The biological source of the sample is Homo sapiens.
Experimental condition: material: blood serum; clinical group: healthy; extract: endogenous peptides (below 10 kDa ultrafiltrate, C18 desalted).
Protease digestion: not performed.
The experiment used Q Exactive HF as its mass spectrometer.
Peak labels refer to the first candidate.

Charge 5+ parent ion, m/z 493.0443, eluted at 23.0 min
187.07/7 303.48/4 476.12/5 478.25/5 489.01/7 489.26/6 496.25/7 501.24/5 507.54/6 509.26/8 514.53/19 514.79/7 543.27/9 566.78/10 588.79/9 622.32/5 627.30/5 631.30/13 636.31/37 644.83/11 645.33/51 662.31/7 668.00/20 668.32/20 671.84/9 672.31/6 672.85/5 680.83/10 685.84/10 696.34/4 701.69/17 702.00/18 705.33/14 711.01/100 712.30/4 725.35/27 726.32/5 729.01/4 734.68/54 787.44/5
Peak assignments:
b6 645.33
b9++ 509.26
b10++ 566.78
b11++ 631.30
b12++ 680.83
b18+++ 711.01
b19+++ 734.68
b12-NH3++ 672.31
int. EG 187.07
What it could be:
* KSREGSRTDDEVVQREEEAIQ, 90%
Chemical formula: C98H165N33O41
Explained intensity: 45%
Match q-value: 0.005
Precursor neutral mass: 2460.185 Da
Order not shown by the fragments: K1-S6, R7-D9, V13-E18, I20-Q21